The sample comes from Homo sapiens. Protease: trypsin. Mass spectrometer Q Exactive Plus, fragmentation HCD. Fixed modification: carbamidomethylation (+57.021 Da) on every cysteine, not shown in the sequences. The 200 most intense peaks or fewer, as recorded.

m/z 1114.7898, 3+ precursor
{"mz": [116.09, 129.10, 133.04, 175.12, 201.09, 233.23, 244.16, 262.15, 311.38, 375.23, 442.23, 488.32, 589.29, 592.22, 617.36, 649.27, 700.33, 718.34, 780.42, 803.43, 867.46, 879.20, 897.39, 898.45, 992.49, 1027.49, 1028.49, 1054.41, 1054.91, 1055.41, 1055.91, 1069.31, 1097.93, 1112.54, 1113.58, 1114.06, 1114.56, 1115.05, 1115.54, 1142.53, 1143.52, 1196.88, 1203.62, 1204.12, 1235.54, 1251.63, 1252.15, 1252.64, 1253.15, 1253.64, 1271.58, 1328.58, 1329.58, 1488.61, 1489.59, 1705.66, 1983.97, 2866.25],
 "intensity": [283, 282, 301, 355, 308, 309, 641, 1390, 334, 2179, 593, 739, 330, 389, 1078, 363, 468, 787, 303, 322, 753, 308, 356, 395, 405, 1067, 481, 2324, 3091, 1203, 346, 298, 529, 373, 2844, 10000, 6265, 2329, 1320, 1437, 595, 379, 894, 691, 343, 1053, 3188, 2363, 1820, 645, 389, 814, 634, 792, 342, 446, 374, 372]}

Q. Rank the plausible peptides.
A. EALQFEIDDSSPSMSGCCGEDCSYEILSR
Probability correct: 0.99

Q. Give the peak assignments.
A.
* 175.12 = y1
* 262.15 = y2
* 375.23 = y3
* 488.32 = y4
* 617.36 = y5
* 780.42 = y6
* 867.46 = y7
* 1027.49 = y8
* 1142.53 = y9
* 1271.58 = y10
* 1328.58 = y11
* 1488.61 = y12
* 1705.66 = y14
* 1054.41 = y18^2
* 1097.93 = y19^2
* 201.09 = b2
* 442.23 = b4
* 589.29 = b5
* 718.34 = b6
* 1235.54 = b11
* 700.33 = b6-H2O
* 133.04 = C(cam) immonium
* 1028.49 = y8 iso1
* 1054.91 = y18^2 iso1
* 1055.41 = y18^2 iso2
* 1055.91 = y18^2 iso3
* 1329.58 = y11 iso1

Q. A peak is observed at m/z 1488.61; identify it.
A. That's y12 at m/z 1488.61, in other words the last 12 residues (CGEDCSYEILSR), charge 1+.

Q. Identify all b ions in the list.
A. b2, b4, b5, b6 and b11.